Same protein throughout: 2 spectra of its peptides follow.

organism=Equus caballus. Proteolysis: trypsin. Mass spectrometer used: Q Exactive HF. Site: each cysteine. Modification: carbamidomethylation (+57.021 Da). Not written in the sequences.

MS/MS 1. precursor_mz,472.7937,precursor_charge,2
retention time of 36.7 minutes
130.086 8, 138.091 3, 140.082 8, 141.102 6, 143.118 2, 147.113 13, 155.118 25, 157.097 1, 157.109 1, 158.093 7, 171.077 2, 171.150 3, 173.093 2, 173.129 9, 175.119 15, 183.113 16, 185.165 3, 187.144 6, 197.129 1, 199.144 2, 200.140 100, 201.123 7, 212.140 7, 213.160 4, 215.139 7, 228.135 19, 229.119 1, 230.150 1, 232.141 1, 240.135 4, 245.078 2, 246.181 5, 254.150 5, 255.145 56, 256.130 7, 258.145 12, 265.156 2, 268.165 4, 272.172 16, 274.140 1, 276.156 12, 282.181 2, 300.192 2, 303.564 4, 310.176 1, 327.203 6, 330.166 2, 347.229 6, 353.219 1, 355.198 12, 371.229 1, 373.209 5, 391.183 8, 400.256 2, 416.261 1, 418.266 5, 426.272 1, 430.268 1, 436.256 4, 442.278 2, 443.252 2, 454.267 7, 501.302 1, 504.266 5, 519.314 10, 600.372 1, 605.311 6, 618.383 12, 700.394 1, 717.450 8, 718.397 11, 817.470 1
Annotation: a2+ = 200.140 | b2+ = 228.135 | y1+ = 147.113 | y6+ = 618.383 | y5+ = 519.314 | y7+ = 717.450 | y1-NH3+ = 130.086 | y4-NH3++ = 201.123 | internal-TAT-H2O = 256.130 | b3+ = 327.203 | y3+ = 347.229 | y2+ = 246.181 | y4+ = 418.266 | internal-VTAT = 373.209 | internal-VVT = 300.192 | internal-VVT-H2O = 282.181 | y4-H2O+ = 400.256 | b3-NH3+ = 310.176 | internal-VVTA = 371.229 | y5-H2O+ = 501.302 | y6-H2O+ = 600.372 | b4+ = 426.272 | internal-TAT = 274.140
Proposed peptides:
1) NLVVTATVK (almost certain)

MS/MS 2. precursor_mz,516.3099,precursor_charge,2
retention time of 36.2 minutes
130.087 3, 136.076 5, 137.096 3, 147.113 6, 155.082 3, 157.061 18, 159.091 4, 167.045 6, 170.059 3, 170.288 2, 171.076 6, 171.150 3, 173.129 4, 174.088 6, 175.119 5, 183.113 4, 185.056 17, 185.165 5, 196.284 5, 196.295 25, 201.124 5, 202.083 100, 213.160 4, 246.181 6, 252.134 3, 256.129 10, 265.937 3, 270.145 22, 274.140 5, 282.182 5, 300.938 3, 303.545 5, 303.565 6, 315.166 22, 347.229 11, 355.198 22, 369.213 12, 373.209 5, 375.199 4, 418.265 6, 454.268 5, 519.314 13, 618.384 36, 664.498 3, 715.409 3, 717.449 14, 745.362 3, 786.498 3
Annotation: b2+ = 202.083 | y6+ = 618.384 | b3+ = 315.166 | b2-NH3+ = 185.056 | y7+ = 717.449 | y5+ = 519.314 | y3+ = 347.229 | internal-TAT-H2O = 256.129 | y1+ = 147.113 | a2+ = 174.088 | y2+ = 246.181 | y4+ = 418.265 | internal-TAT = 274.140 | internal-VTAT = 373.209 | internal-VT = 201.124 | internal-LV-CO = 185.165 | internal-VT-H2O = 183.113 | internal-LV = 213.160 | internal-VT-CO = 173.129 | y1-NH3+ = 130.087
Proposed peptides:
1) SNLVVTATVK (almost certain)

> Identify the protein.
Procollagen C-endopeptidase enhancer (PCOLCE, F6WZ69).

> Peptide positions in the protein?
SNLVVTATVK (392-401), NLVVTATVK (393-401).

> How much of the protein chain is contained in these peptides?
Together they cover 10 out of 495 residues (2%).